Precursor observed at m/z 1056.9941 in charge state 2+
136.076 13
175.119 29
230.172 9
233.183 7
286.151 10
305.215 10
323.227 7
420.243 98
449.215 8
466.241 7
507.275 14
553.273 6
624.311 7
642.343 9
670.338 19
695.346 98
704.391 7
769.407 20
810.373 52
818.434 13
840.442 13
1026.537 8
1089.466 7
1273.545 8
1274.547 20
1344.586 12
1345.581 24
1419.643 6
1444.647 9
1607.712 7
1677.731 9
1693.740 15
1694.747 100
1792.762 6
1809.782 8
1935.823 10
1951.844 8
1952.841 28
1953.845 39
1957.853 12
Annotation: 136.076 [immonium Y]; 175.119 [y1]; 286.151 [y2-NH3]; 305.215 [intact tag]; 420.243 [b1]; 449.215 [y3-NH3]; 466.241 [y3]; 507.275 [b2]; 553.273 [y4]; 624.311 [y5]; 642.343 [a3]; 670.338 [b3]; 695.346 [y6]; 769.407 [b4]; 810.373 [y7]; 840.442 [b5]; 1273.545 [y11]; 1344.586 [y12]; 1693.740 [y15]
Peptide call: [TMTpro]-N[Deamidated]SYVAGQYDDAASYQR
Confidence: secure, 99%
Other contenders: none in contention
Molecular formula: C85[13C]7H134N22[15N]2O33 | Calculated mass: 2111.9721 Da | Protein: Glucose-6-phosphate 1-dehydrogenase (G6PD, P11413) | Protein positions: 105-120 | Precursor neutral mass: 2111.974 Da | Residues the ladder does not order: G6-D9, Y14-Q15

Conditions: Sample: Homo sapiens. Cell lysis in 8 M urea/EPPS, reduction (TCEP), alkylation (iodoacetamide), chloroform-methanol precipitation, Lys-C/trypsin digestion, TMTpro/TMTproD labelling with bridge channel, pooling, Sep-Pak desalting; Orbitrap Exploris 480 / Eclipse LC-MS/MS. Sample conditions: material: cells. Proteins were subjected to digestion with trypsin. Frag. method: HCD.